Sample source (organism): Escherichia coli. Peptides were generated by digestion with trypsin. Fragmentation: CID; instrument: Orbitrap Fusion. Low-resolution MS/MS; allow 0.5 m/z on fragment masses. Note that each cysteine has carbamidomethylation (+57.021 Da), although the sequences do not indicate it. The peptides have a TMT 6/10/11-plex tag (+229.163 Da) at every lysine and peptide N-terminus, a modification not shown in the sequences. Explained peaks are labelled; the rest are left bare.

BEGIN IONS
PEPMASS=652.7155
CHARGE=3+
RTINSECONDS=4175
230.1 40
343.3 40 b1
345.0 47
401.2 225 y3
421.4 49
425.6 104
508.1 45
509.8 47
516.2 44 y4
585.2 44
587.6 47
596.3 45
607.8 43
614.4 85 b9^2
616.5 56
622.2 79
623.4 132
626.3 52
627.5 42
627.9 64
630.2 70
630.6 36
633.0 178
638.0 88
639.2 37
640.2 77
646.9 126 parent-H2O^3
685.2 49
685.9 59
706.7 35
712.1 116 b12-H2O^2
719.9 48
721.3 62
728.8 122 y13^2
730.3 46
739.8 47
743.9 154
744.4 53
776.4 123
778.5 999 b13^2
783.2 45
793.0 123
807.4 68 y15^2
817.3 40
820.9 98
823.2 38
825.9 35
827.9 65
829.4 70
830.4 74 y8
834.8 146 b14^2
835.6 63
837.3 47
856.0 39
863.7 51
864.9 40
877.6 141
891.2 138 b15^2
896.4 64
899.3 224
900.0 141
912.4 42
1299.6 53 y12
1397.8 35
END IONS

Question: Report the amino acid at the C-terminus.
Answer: R, that is, arginine.

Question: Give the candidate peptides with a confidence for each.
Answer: LTGRPICVTAAADILR (prob. 99%)

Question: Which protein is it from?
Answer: PhoH-like protein (ybeZ, P0A9K5), residues 49 to 64.

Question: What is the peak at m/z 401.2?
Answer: Assignment for m/z 401.2: y3, i.e. the last 3 residues (ILR), charge 1+.

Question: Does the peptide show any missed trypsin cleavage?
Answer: Zero missed sites.

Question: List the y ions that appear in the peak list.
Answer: y3, y4, y8, y12, y13 and y15.